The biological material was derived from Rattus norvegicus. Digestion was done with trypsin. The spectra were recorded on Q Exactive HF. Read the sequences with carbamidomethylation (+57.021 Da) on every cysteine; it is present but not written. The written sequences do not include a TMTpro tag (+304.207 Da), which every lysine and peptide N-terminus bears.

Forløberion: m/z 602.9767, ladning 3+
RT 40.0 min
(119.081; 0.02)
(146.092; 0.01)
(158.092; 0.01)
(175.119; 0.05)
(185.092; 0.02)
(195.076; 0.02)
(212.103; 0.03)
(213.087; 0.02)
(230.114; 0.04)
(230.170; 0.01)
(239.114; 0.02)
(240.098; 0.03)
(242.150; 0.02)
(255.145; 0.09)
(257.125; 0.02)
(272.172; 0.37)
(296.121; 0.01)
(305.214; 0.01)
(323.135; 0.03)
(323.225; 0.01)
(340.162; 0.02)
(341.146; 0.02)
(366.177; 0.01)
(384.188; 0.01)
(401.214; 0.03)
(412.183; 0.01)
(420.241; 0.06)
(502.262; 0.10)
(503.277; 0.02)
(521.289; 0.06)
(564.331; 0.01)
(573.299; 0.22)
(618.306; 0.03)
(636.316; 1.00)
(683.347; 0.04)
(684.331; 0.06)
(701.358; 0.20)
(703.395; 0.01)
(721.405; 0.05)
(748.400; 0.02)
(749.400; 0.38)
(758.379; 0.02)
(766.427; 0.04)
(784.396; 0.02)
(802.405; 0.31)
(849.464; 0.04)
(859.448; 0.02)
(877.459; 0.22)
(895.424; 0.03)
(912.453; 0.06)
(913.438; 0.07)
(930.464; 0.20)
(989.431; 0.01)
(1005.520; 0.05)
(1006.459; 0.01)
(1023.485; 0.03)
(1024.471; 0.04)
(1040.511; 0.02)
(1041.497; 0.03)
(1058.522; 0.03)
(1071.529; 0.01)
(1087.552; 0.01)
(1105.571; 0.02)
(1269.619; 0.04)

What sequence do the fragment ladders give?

At charge 3+, a precursor m/z of 602.9767 gives a neutral mass of 1805.908 Da.

y series, read from the C-terminus, beginning at water plus a proton (19.018):
y1 175.119: +156.101 = R
y2 272.172: +97.053 = P
y3 401.214: +129.042 = E
y4 502.262: +101.048 = T
y5 573.299: +71.037 = A
y6 701.358: +128.059 = Q
y7 802.405: +101.047 = T
y8 930.464: +128.059 = Q
y9 1058.522: +128.058 = Q
MH+ minus the last y ion: 748.39 = residues left unassigned

b ladder (N-terminus first), start = proton (1.007):
b1 420.241: +419.234 = D with the terminal +304.21
b2 521.289: +101.048 = T
b3 636.316: +115.027 = D
b4 749.400: +113.084 = L/I
b5 877.459: +128.059 = Q
b6 1005.520: +128.061 = Q

It matches DTDLQQTQATEPR, which is 1805.908 Da by calculation. These steps cannot tell L from I.

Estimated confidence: 99%
Peak identities:
mz,ion
158.092,y1-NH3
175.119,y1
212.103,int QT-H2O
230.114,int QT
242.150,int LQ
255.145,y2-NH3
257.125,int QQ
272.172,y2
305.214,intact tag
384.188,y3-NH3
401.214,y3
420.241,b1
502.262,y4
503.277,b2-H2O
521.289,b2
573.299,y5
618.306,b3-H2O
636.316,b3
683.347,y6-H2O
684.331,y6-NH3
701.358,y6
721.405,a4
749.400,b4
784.396,y7-H2O
802.405,y7
849.464,a5
859.448,b5-H2O
877.459,b5
912.453,y8-H2O
913.438,y8-NH3
930.464,y8
1005.520,b6
1040.511,y9-H2O
1041.497,y9-NH3
1058.522,y9